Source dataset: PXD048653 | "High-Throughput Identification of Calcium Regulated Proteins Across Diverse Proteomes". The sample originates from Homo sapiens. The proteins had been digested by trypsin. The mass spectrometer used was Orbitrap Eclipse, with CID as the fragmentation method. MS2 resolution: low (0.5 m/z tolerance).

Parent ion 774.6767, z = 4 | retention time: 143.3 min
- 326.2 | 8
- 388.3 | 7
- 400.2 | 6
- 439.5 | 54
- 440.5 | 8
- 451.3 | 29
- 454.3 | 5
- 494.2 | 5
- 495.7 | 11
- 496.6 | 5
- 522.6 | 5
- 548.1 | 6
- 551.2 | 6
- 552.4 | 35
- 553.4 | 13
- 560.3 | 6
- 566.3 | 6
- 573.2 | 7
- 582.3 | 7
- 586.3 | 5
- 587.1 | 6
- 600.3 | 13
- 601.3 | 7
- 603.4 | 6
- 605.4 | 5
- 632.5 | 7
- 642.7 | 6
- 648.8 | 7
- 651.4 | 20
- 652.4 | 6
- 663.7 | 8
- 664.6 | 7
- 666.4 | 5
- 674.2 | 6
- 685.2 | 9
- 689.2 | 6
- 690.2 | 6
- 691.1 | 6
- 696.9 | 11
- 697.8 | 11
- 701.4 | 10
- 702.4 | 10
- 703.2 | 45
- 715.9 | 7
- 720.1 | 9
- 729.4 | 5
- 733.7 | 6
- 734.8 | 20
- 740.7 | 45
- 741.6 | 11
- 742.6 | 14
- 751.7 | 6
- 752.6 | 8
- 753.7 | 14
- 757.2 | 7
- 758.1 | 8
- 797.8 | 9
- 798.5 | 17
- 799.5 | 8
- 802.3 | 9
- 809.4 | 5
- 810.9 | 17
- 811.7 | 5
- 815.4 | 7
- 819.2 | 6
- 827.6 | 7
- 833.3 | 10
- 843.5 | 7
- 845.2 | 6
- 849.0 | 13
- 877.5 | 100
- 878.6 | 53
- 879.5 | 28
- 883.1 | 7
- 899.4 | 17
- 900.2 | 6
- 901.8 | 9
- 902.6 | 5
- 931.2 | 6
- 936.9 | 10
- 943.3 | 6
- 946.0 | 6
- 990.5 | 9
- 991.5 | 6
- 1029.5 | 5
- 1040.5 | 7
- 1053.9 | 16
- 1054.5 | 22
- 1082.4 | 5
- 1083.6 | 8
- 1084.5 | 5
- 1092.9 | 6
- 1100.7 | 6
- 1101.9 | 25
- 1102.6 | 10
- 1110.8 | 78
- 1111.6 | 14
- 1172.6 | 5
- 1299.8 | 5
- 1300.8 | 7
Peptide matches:
* SALQSINEWAAQTTDGK[TMTpro]LPEVTK[TMTpro] | almost certain
Molecular formula: C124[13C]14H225N31[15N]4O44
Error: -0.6 ppm
Explained intensity: 36%
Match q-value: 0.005
Measured neutral mass: 3094.678 Da
Order not fixed by the main ion series: S1-Q4, S5-I6, N7-E8, Q12-D15, G16-K17, P19-E20
Marked peaks: 400.2 (b4) | 439.5 (y5++) | 451.3 (y1) | 552.4 (y2) | 553.4 (y2 M+1) | 582.3 (b6-H2O) | 586.3 (b11++) | 600.3 (b6) | 601.3 (b6 M+1) | 651.4 (y3) | 652.4 (y3 M+1) | 740.7 (y8++) | 843.5 (b8) | 877.5 (y5) | 878.6 (y5 M+1) | 899.4 (y11++ or y19+++) | 1029.5 (b9) | 1053.9 (b17++) | 1083.6 (b10-NH3) | 1084.5 (b10-NH3 M+1)